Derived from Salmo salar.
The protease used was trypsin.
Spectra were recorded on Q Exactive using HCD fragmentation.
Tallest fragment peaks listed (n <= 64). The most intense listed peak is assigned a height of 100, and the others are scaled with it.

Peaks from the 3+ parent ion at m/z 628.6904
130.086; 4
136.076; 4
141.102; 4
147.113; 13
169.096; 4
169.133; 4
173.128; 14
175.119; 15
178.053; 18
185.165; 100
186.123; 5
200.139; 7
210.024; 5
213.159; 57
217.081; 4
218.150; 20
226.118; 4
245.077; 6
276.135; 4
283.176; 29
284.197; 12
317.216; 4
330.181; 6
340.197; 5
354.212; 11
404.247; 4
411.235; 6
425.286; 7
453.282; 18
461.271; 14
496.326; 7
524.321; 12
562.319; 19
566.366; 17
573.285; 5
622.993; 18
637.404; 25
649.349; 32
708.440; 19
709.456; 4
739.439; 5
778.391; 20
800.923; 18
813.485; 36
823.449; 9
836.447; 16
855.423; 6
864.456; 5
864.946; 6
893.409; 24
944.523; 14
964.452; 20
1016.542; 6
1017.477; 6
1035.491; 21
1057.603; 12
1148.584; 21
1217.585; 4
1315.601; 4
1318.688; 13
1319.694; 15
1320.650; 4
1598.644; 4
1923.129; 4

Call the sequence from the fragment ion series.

The precursor ion (m/z 628.6904, charge 3+) has a neutral mass of 1883.049 Da.

With water plus a proton (19.018) as the starting point, the y ladder from the C-terminus reads:
y1 147.113: +128.095 = K
y2 218.150: +71.037 = A
y3 317.216: +99.066 = V
y4 404.247: +87.031 = S
y5 461.271: +57.024 = G
y6 562.319: +101.048 = T
y7 649.349: +87.030 = S
y8 778.391: +129.042 = E
y9 893.409: +115.018 = D
y10 964.452: +71.043 = A
y11 1035.491: +71.039 = A
y12 1148.584: +113.093 = L/I
y14 1318.688: +170.104 = perhaps A + V, or G + L/I (order unknown)
MH+ minus the last y ion: 565.37 = a gap, left open

The b series goes from the N-terminus, and its starting value is a proton (1.007):
b2 213.159: +212.152 = perhaps L/I + V (order unknown)
b3 284.197: +71.038 = A
b ion 566.366: +282.169 = a gap, left open

Combined: <212.152>A<282.169><170.104>LAADESTGSVAK. These steps give only the mass of each gap. Read L as L or I.

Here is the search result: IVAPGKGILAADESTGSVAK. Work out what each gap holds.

IV accounts for the 212.152 gap (calc. 212.152).
PGK accounts for the 282.169 gap (calc. 282.169).
GI accounts for the 170.104 gap (calc. 170.106).
Total: 1883.036 Da calculated, 1883.049 Da from the precursor.

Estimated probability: 0.90
Marked peaks: y1 147.113; y2 218.150; y3 317.216; y4 404.247; y5 461.271; y6 562.319; y7 649.349; y8 778.391; y9 893.409; y10 964.452; y11 1035.491; y12 1148.584; y14 1318.688; y17^2 800.923; y18^2 836.447; b2 213.159; b3 284.197; b6 566.366; b9^2 425.286; y1-17 130.086; y2-18 200.139; y11-18 1017.477; a2 185.165; internal AP-28 141.102; internal AP 169.096; internal GK 186.123; internal ES 217.081; internal APG 226.118; internal DE 245.077; internal PGK 283.176; internal PGKG 340.197; internal APGK 354.212; internal PGKGI 453.282; y14 13C 1319.694